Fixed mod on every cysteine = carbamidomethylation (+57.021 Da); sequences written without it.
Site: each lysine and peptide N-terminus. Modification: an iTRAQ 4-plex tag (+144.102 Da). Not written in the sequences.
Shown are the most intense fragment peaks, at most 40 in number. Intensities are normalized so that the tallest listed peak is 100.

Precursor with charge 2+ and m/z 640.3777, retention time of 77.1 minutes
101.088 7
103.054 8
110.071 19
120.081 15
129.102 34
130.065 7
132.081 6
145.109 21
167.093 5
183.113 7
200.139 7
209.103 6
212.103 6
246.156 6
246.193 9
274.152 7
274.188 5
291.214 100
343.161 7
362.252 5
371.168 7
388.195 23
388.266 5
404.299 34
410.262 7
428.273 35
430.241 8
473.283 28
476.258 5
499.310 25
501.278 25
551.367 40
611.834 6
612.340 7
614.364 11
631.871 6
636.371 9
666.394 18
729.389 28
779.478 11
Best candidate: ENLLDFIK
Match confidence: firm
Precursor error: -1.5 ppm
Intensity explained: 61%
Cleavages seen: 7 of 7
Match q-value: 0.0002
Species: Homo sapiens
Neutral mass: 1278.741 Da
Order not fixed by the main ion series: none
Annotated peaks: y1 (291.214), y2 (404.299), y3 (551.367), y4 (666.394), y5 (779.478), b1 (274.152), b2 (388.195), b3 (501.278), b4 (614.364), b5 (729.389), y1-NH3 (274.188), b2-NH3 (371.168), a1 (246.156), a3 (473.283), immonium F (120.081), intact tag (145.109)

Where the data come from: The analysed material came from Homo sapiens. Pooled tissue disrupted in liquid nitrogen, lysed in 0.5% SDS/100 mM TEAB, BCA assay; serum pooled and depleted with MARS-14 column; iTRAQ labelling; LC-MS/MS on LTQ Orbitrap. Sample details: material: brain vessel tissue; groups in itraq mix: control and three intracranial aneurysm subgroups (pooled). The proteins had been digested by trypsin. Tandem mass spectra were obtained on LTQ Orbitrap by means of HCD fragmentation.